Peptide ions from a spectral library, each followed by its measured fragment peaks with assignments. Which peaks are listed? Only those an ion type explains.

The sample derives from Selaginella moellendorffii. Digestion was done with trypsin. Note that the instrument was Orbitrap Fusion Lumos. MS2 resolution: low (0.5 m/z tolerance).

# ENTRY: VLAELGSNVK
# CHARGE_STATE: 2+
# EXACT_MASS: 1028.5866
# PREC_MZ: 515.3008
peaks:
productMz=185.28; height=8; ion=a2
productMz=213.22; height=13; ion=b2
productMz=284.20; height=9; ion=b3
productMz=413.27; height=14; ion=b4
productMz=447.20; height=8; ion=y4
productMz=504.39; height=47; ion=y5
productMz=506.61; height=100; ion=precursor-H2O^2+
productMz=526.36; height=12; ion=b5
productMz=617.55; height=19; ion=y6
productMz=618.53; height=10; ion=y6 isotope
productMz=746.60; height=18; ion=y7
productMz=767.51; height=6; ion=b8-NH3
productMz=784.56; height=11; ion=b8
productMz=817.61; height=96; ion=y8
productMz=818.60; height=42; ion=y8 isotope
Match confidence: confident

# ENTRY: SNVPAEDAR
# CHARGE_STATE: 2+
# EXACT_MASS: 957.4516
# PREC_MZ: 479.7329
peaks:
productMz=202.23; height=31; ion=b2
productMz=301.22; height=40; ion=b3
productMz=398.19; height=9; ion=b4
productMz=581.36; height=10; ion=b6-NH3
productMz=598.38; height=11; ion=b6
productMz=658.55; height=100; ion=y6
productMz=659.58; height=23; ion=y6 isotope
Match confidence: probable